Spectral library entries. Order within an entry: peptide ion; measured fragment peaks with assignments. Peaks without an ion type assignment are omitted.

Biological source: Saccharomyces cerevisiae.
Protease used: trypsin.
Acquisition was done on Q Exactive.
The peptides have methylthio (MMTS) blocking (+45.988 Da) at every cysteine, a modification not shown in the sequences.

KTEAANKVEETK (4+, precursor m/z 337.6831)
{101.108, 6} [a1]
{102.056, 14} [Imm-E]
{129.102, 100} [y1-H2O]
{130.086, 16} [y1-NH3]
{143.082, 6} [internal AA]
{147.113, 25} [y1]
{212.139, 12} [b2-H2O]
{213.123, 8} [b2-NH3]
{229.117, 4} [internal VE]
{230.150, 21} [b2]
{231.097, 5} [internal TE]
{243.145, 5} [internal NK]
{248.160, 46} [y2]
{341.182, 4} [b3-H2O]
{359.193, 30} [b3]
{367.206, 7} [y6 2+]
{372.201, 6} [b7 2+]
{412.219, 13} [b4-H2O]
{415.716, 5} [y7-NH3 2+]
{424.228, 16} [y7 2+]
{430.231, 30} [b4]
{488.234, 5} [y4-H2O]
{506.245, 18} [y4]
{605.313, 45} [y5]
{733.409, 7} [y6]
{743.395, 5} [b7]
Confidence: very strong, 99%

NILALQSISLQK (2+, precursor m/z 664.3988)
{101.071, 26} [Imm-Q]
{129.102, 38} [y1-H2O]
{130.086, 8} [y1-NH3]
{147.112, 27} [y1]
{200.138, 100} [a2]
{228.133, 49} [b2]
{341.218, 29} [b3]
{412.254, 10} [b4]
{475.289, 8} [y4]
{675.401, 12} [y6]
{803.456, 10} [y7]
{916.541, 12} [y8]
{987.574, 29} [y9]
{1100.662, 12} [y10]
Confidence: very strong, 99%

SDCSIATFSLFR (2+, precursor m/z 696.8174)
{120.081, 38} [Imm-F]
{157.133, 3} [internal IA-CO]
{173.128, 10} [internal SI-CO]
{175.071, 10} [a2]
{175.118, 13} [y1]
{185.128, 4} [internal IA]
{201.123, 11} [internal SI]
{203.066, 29} [b2]
{207.112, 3} [internal FS-CO]
{233.164, 22} [internal LF-CO]
{235.107, 6} [internal FS]
{237.035, 4} [internal CS]
{261.159, 10} [internal LF]
{305.161, 5} [y2-NH3]
{322.186, 7} [y2]
{330.180, 8} [internal FSL-H2O]
{348.190, 6} [internal FSL]
{352.062, 8} [b3]
{421.083, 17} [b4-H2O]
{439.094, 8} [b4]
{522.305, 14} [y4]
{534.166, 3} [b5-H2O]
{669.371, 19} [y5]
{770.418, 43} [y6]
{823.444, 8} [y7-H2O]
{824.435, 5} [y7-NH3]
{841.454, 100} [y7]
{954.539, 18} [y8]
{1041.570, 13} [y9]
{1190.561, 10} [y10]
Confidence: very strong, 99%

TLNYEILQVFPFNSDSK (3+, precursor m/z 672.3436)
{147.112, 5} [y1]
{187.143, 40} [a2]
{215.137, 18} [b2]
{217.132, 6} [internal FP-CO]
{234.144, 7} [y2]
{242.148, 8} [internal LQ]
{245.127, 5} [internal FP]
{436.201, 6} [y4]
{550.246, 17} [y5]
{561.227, 16} [internal PFNSD]
{603.276, 6} [b5-H2O]
{621.287, 10} [b5]
{697.311, 8} [y6]
{716.358, 8} [b6-H2O]
{734.364, 9} [b6]
{794.360, 100} [y7]
{847.455, 6} [b7]
{941.434, 29} [y8]
{1040.501, 9} [y9]
Confidence: very strong, 99%

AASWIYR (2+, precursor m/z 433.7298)
{86.097, 68} [Imm-L/I]
{115.086, 92} [a2]
{136.075, 10} [Imm-Y]
{143.081, 60} [b2]
{158.091, 8} [y1-NH3]
{159.077, 3} [internal AS]
{159.091, 19} [Imm-W]
{175.118, 37} [y1]
{230.113, 5} [b3]
{246.123, 32} [internal SW-CO]
{274.117, 30} [internal SW]
{310.661, 5} [y4-NH3 2+]
{321.154, 9} [y2-NH3]
{338.181, 40} [y2]
{387.202, 3} [internal SWI]
{451.264, 100} [y3]
{637.342, 34} [y4]
{706.363, 4} [y5-H2O]
{724.373, 66} [y5]
{795.412, 4} [y6]
Confidence: very strong, 99%